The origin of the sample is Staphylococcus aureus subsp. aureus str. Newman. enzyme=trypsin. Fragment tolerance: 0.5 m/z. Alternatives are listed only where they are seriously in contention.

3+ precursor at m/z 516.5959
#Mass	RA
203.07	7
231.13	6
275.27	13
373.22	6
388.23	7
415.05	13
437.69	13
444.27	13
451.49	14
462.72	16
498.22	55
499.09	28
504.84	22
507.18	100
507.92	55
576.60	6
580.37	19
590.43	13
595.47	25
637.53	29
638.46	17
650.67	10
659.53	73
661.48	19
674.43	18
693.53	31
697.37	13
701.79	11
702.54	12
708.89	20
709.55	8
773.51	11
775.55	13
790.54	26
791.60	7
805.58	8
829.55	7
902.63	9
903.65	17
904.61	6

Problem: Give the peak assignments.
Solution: {"275.27": "y2 +KK", "590.43": "y5 +EAD", "661.48": "y6 +A", "775.55": "y7 +N", "388.23": "y7 2+", "437.69": "y8 2+ +V", "595.47": "y11 2+ +DAE", "659.53": "y12 2+ +K", "708.89": "y13 2+ +V", "231.13": "b2 +MV", "674.43": "b6", "773.51": "b7 +V", "637.53": "b12 2+", "701.79": "b13 2+ +K", "373.22": "y3-NH3", "650.67": "y12-H2O 2+", "203.07": "a2", "444.27": "b8 2+ or y4-NH3"}

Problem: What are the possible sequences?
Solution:
#1 MVKDAEVNAEADKK (confidence 99%)

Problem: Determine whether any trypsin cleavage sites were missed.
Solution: Yes: after K3 and K13 (2 in all).

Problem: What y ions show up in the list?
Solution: y2, y5, y6, y7, y8, y11, y12 and y13.